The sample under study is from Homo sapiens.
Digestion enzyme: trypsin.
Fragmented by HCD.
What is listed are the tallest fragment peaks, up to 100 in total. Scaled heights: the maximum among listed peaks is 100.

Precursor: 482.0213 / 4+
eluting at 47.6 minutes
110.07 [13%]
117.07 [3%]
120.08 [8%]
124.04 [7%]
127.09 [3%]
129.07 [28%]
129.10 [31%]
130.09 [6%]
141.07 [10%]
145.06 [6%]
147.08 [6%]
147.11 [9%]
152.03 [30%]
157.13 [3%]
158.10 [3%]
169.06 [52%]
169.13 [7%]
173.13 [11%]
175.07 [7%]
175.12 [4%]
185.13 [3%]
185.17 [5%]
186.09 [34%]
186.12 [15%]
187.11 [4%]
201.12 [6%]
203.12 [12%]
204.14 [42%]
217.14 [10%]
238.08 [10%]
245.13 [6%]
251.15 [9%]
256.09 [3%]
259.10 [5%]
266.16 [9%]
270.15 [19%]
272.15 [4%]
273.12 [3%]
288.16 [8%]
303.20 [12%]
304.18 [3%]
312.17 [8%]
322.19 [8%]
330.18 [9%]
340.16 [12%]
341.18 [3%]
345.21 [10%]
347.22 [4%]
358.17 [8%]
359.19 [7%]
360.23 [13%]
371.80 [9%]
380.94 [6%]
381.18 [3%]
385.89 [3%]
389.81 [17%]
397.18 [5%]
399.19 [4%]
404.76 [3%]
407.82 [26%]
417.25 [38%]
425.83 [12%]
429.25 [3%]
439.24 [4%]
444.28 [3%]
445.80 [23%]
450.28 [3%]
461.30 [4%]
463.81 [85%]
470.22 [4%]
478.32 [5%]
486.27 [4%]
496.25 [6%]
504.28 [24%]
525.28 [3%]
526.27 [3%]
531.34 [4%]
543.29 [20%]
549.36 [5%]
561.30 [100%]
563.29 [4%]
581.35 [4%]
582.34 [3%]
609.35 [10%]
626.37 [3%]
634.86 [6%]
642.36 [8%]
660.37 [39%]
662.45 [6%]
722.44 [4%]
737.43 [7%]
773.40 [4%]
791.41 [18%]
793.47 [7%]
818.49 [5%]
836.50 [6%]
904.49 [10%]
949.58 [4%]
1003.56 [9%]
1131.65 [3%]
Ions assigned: 147.11 is y1; 204.14 is y2; 303.20 is y3; 360.23 is y4; 417.25 is y5; 504.28 is y6; 561.30 is y7; 660.37 is y8; 791.41 is y9; 904.49 is y10; 1003.56 is y11; 1131.65 is y12; 634.86 is y13++; 186.09 is b2; 273.12 is b3; 129.10 is y1-H2O; 130.09 is y1-NH3; 186.12 is y2-H2O; 187.11 is y2-NH3; 486.27 is y6-H2O; 543.29 is y7-H2O; 272.15 is y7-H2O++; 642.36 is y8-H2O; 773.40 is y9-H2O; 169.06 is b2-NH3; 256.09 is b3-NH3; 117.07 is internal-GS-CO; 145.06 is internal-GS; 147.08 is internal-SS-CO; 157.13 is internal-LA-CO; 173.13 is internal-SL-CO; 175.07 is internal-SS; 185.13 is internal-LA; 201.12 is internal-SL; 217.14 is internal-IM-CO; 245.13 is internal-IM; 251.15 is internal-LH; 259.10 is internal-GSGG; 266.16 is internal-HK; 270.15 is internal-SSL-H2O; 288.16 is internal-SSL; 322.19 is internal-ALH; 359.19 is internal-SSLA; 450.28 is internal-ALHK; 478.32 is internal-LHKV; 110.07 is imm. H
Top candidate: GQSSLALHKVIMVGSGGVGK, almost certain
PTMs: none
Elemental formula: C83H145N25O25S
Monoisotopic mass: 1924.0564 Da
Share of listed intensity explained: 58%
Protein's organism: Homo sapiens
Order taken from the database: G1-Q2, S4-L7